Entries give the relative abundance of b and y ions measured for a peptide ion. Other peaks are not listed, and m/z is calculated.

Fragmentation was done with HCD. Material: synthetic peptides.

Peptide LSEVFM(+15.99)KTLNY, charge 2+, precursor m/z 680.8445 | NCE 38
(182.081 57) "y1";
(201.123 100) "b2";
(296.124 45) "y2";
(330.166 69) "b3";
(429.234 12) "b4";
(510.256 5) "y4";
(576.303 8) "b5";
(638.351 46) "y5";
(723.338 5) "b6";
(785.386 18) "y6";
(851.433 15) "b7";
(932.455 16) "y7";
(952.481 14) "b8";
(1031.523 5) "y8"

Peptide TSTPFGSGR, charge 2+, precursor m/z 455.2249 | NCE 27
(175.119 1) "y1";
(189.087 9) "b2";
(232.140 1) "y2";
(262.135 3) "y5 2+";
(290.135 1) "b3";
(310.661 75) "y6 2+";
(319.172 2) "y3";
(361.185 28) "y7 2+";
(376.194 21) "y4";
(387.187 1) "b4";
(523.262 21) "y5";
(534.256 1) "b5";
(620.315 100) "y6";
(721.363 15) "y7";
(808.395 3) "y8"

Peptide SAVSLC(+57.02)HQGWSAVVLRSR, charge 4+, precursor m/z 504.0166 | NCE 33
(159.076 33) "b2";
(175.119 16) "y1";
(258.145 7) "b3";
(444.275 7) "y8 2+";
(465.925 20) "y12 3+";
(519.269 39) "y13 3+";
(537.314 4) "y9 2+";
(556.963 20) "y14 3+";
(565.825 38) "y10 2+";
(585.974 100) "y15 3+";
(618.997 48) "y16 3+";
(629.854 37) "y11 2+";
(698.384 46) "y12 2+";
(778.399 36) "y13 2+";
(834.941 5) "y14 2+";
(878.457 7) "y15 2+"

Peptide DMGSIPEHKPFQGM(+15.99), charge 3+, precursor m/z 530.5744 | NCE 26
(166.053 5) "y1";
(223.075 2) "y2";
(247.075 10) "b2";
(304.096 2) "b3";
(391.128 1) "b4";
(430.708 2) "y7 2+";
(543.755 38) "y9 2+";
(595.254 2) "y5";
(600.298 5) "y10 2+";
(643.814 5) "y11 2+";
(672.324 100) "y12 2+";
(723.349 2) "y6";
(737.844 1) "y13 2+";
(860.408 1) "y7";
(989.451 1) "y8";
(1086.504 4) "y9"

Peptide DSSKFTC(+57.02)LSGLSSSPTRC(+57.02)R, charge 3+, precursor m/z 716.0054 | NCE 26
(175.119 8) "y1";
(203.066 3) "b2";
(418.193 6) "b4";
(560.780 5) "y10 2+";
(565.262 12) "b5";
(604.296 8) "y11 2+";
(660.838 5) "y12 2+";
(666.309 5) "b6";
(740.853 16) "y13 2+";
(791.377 64) "y14 2+";
(864.911 100) "y15 2+";
(928.959 6) "y16 2+";
(972.475 4) "y17 2+"

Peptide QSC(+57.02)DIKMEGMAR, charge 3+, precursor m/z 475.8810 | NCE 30
(175.119 15) "y1";
(216.098 8) "b2";
(246.156 12) "y2";
(347.654 2) "y6 2+";
(377.197 6) "y3";
(411.702 46) "y7 2+";
(434.218 71) "y4";
(468.244 33) "y8 2+";
(491.155 2) "b4";
(525.757 20) "y9 2+";
(563.261 65) "y5";
(605.773 26) "y10 2+";
(649.289 20) "y11 2+";
(694.301 100) "y6";
(822.396 25) "y7";
(935.480 2) "y8";
(1050.507 1) "y9"

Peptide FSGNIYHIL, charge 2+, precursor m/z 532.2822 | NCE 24
(132.102 6) "y1";
(235.108 57) "b2";
(245.186 9) "y2";
(292.129 2) "b3";
(382.245 19) "y3";
(386.721 1) "y6 2+";
(406.172 12) "b4";
(410.193 9) "b7 2+";
(458.748 5) "y8 2+";
(466.735 14) "b8 2+";
(519.256 13) "b5";
(545.308 51) "y4";
(658.392 16) "y5";
(682.320 3) "b6";
(772.435 12) "y6";
(819.378 14) "b7";
(829.457 100) "y7";
(916.489 61) "y8";
(932.462 5) "b8"

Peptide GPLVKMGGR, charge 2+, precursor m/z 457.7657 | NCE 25
(155.081 27) "b2";
(175.119 4) "y1";
(268.166 54) "b3";
(289.162 15) "y3";
(324.187 4) "y6 2+";
(367.234 29) "b4";
(380.729 14) "y7 2+";
(420.202 52) "y4";
(429.255 15) "y8 2+";
(548.297 100) "y5";
(647.366 69) "y6";
(760.450 28) "y7"

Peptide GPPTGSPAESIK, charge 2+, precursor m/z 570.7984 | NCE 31
(147.113 2) "y1";
(155.081 43) "b2";
(252.134 4) "b3";
(260.197 1) "y2";
(322.684 1) "y6 2+";
(347.229 3) "y3";
(353.182 4) "b4";
(410.203 1) "b5";
(476.271 1) "y4";
(493.761 8) "y10 2+";
(497.235 1) "b6";
(542.288 13) "y11 2+";
(547.309 1) "y5";
(644.361 12) "y6";
(731.393 5) "y7";
(788.415 16) "y8";
(889.463 18) "y9";
(986.515 100) "y10"

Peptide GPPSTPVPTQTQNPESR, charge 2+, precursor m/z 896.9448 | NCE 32
(155.081 36) "b2";
(175.119 2) "y1";
(252.134 14) "b3";
(262.151 8) "y2";
(339.166 7) "b4";
(391.194 1) "y3";
(440.214 20) "b5";
(480.231 1) "y8 2+";
(488.246 13) "y4";
(537.267 1) "b6";
(579.281 18) "y10 2+";
(602.289 6) "y5";
(628.815 1) "y11 2+";
(636.335 11) "b7";
(677.341 4) "y12 2+";
(727.865 3) "y13 2+";
(730.348 3) "y6";
(819.908 3) "y15 2+";
(831.396 7) "y7";
(868.434 10) "y16 2+";
(959.454 3) "y8";
(962.494 1) "b10";
(1060.502 3) "y9";
(1157.555 79) "y10";
(1191.600 1) "b12";
(1256.623 5) "y11";
(1305.643 2) "b13";
(1353.676 100) "y12";
(1454.723 8) "y13";
(1541.755 7) "y14";
(1638.808 24) "y15"

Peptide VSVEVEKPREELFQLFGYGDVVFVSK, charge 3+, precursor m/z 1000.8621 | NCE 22
(234.145 26) "y2";
(333.213 16) "y3";
(415.219 19) "b4";
(480.282 17) "y4";
(514.287 12) "b5";
(579.350 7) "y5";
(641.836 8) "b11 2+";
(643.330 13) "b6";
(678.419 12) "y6";
(698.378 8) "b12 2+";
(771.912 17) "b13 2+";
(803.419 6) "y14 2+";
(835.941 55) "b14 2+";
(850.467 24) "y8";
(892.483 100) "b15 2+";
(966.017 76) "b16 2+";
(994.528 25) "b17 2+";
(1013.530 23) "y9";
(1070.552 65) "y10";
(1076.060 33) "b18 2+";
(1115.581 28) "y19 2+";
(1162.084 17) "b20 2+";
(1179.628 21) "y20 2+";
(1211.618 11) "b21 2+";
(1217.620 46) "y11";
(1244.150 25) "y21 2+";
(1261.152 24) "b22 2+";
(1293.684 10) "y22 2+";
(1330.704 20) "y12";
(1334.687 16) "b23 2+";
(1384.221 9) "b24 2+";
(1407.739 22) "y24 2+"

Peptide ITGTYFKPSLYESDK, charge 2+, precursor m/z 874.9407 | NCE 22
(147.113 18) "y1";
(349.172 20) "y3";
(478.214 7) "y4";
(536.271 10) "b5";
(683.340 21) "b6";
(688.840 5) "y11 2+";
(767.875 42) "y13 2+";
(811.435 39) "b7";
(818.399 43) "y14 2+";
(938.447 100) "y8";
(1066.542 26) "y9";
(1108.604 9) "b10";
(1213.610 37) "y10";
(1400.710 8) "b12"